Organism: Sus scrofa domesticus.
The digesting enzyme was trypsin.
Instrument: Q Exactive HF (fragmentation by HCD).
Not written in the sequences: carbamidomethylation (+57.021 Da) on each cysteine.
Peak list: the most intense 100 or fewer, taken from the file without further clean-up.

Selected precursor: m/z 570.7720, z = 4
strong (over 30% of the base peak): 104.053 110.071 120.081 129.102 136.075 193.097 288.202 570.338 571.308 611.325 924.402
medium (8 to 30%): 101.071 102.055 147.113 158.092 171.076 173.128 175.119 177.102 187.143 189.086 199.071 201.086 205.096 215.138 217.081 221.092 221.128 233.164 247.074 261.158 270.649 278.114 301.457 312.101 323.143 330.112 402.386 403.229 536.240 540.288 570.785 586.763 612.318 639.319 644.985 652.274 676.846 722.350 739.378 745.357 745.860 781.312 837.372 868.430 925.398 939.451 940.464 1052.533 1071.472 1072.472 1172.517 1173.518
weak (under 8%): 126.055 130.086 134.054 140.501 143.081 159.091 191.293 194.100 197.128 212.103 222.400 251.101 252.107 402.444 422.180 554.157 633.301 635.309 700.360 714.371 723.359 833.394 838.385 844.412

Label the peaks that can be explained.
m/z 101.071: Imm-Q
m/z 102.055: a1
m/z 104.053: Imm-M
m/z 110.071: Imm-H
m/z 158.092: y1-NH3
m/z 175.119: y1
m/z 189.086: a2
m/z 199.071: b2-H2O
m/z 217.081: b2
m/z 270.649: y4++
m/z 288.202: y2
m/z 323.143: NHA internal
m/z 330.112: b3-H2O
m/z 403.229: y3
m/z 540.288: y4
m/z 611.325: y5
m/z 644.985: y17+++
m/z 676.846: y12++
m/z 722.350: y6-NH3
m/z 723.359: y6-NH3 iso1
m/z 739.378: y6
m/z 868.430: y7
m/z 939.451: y8
m/z 1052.533: y9

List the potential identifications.
  ESMDTINHATQLAEQAHDLR - 0.99

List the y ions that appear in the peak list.
y1, y2, y3, y4, y5, y6, y7, y8, y9, y12 and y17.

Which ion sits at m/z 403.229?
For m/z 403.229, the assignment is y3: the last 3 residues (DLR), charge 1+.